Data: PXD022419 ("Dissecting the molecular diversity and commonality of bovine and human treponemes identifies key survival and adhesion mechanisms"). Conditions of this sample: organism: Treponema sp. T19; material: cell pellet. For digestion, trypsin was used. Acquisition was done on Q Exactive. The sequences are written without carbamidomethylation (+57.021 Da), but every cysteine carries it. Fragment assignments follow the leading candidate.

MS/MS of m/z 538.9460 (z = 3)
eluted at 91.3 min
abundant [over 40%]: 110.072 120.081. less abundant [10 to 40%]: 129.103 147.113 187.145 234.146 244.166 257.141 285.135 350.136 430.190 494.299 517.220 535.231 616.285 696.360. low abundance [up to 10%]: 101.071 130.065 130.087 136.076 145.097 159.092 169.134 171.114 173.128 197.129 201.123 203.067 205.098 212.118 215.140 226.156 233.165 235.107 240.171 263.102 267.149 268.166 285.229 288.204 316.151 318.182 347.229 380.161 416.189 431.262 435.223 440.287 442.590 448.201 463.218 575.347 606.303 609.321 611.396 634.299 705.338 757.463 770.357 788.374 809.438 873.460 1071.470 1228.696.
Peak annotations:
110.072 imm H
120.081 imm F
129.103 y1-H2O
130.087 y1-NH3
136.076 imm Y
147.113 y1
171.114 int. VA
173.128 int. LS-CO
187.145 int. TL-CO
197.129 int. TL-H2O
201.123 int. LS
203.067 int. SD
215.140 int. TL
234.146 y2
235.107 int. DF-CO
257.141 a2
263.102 int. DF
285.135 b2
316.151 int. LSD
347.229 y3
350.136 int. SDF
430.190 b3-H2O
448.201 b3
463.218 int. LSDF
494.299 y4
517.220 b4-H2O
535.231 b4
606.303 a5
609.321 y5
616.285 b5-H2O
634.299 b5
696.360 y6
705.338 b6
788.374 b7-H2O
809.438 y7
Call: HFYSVATLSDFISK - 0.99
Modifications: none | Calculated monoisotopic mass: 1613.8090 Da | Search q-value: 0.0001 | Source protein: Acyl carrier protein (HMPREF9195_00711, A0AA87NRA5) | Precursor neutral mass: 1613.816 Da | Order not shown by the fragments: H1-F2